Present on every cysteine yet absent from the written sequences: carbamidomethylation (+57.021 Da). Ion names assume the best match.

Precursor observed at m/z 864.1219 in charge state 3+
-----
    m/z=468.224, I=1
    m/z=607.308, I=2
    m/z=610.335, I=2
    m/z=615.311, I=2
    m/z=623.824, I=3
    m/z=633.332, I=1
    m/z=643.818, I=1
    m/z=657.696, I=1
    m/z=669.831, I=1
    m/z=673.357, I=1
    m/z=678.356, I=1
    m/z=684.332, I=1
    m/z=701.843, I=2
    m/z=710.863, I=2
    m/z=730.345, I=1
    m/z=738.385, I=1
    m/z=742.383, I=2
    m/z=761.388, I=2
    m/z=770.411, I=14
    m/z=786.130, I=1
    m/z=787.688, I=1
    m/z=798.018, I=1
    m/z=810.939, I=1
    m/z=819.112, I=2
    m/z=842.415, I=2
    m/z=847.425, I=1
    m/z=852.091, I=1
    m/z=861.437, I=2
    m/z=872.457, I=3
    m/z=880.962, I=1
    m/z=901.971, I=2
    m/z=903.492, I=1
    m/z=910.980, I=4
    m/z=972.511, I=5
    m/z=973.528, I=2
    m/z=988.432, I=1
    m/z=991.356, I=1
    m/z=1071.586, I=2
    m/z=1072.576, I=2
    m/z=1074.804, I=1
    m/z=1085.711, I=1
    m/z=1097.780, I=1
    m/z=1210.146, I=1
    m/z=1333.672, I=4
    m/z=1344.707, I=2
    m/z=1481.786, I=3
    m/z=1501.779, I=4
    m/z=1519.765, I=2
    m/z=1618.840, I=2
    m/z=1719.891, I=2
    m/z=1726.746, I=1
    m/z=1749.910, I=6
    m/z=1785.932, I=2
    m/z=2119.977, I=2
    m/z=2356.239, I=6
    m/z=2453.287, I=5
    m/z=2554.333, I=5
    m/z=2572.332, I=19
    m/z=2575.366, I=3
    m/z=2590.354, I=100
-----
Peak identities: 673.357 y7; 770.411 y8 +P; 972.511 y10 +TT; 1071.586 y11 +V; 1344.707 y14 +SSV; 1481.786 y15 +H; 2356.239 y24; 2453.287 y25 +P; 615.311 b6; 842.415 b8 +QV; 623.824 b12++; 1333.672 b13 +S; 710.863 b14++ +S; 1519.765 b15 +V; 1618.840 b16 +V; 1719.891 b17 +T; 910.980 b18++ +T; 701.843 b14-H2O++; 1501.779 b15-H2O; 901.971 b18-H2O++; 2590.354 precursor
Shortlist:
  HPVGSHQVPGLHSSVVTTPGSPSLGR (confidence 0.99)
Chemical formula: C112H180N36O35; Precursor error: +1.0 ppm; Bonds covered: 13 of 25; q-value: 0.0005; Protein: Tensin-1 (Tns1, E9Q0S6); Position in protein: 1403-1428; Taxon: Mus musculus; Precursor neutral mass: 2589.344 Da; Order not shown by the fragments: V3-H6, Q7-V8, P9-L11, G20-R26

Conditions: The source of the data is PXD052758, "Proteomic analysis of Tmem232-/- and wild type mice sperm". This one is from Mus musculus. The sample: material: sperm from caudal epididymis; time: 8 weeks old; multiplexed genotypes: Tmem232 knockout and wild type. Digestion of the proteins employed trypsin. Measurements were performed with timsTOF Pro as the instrument. Processing: isotope clusters collapsed and converted to charge 1; other peaks left as measured.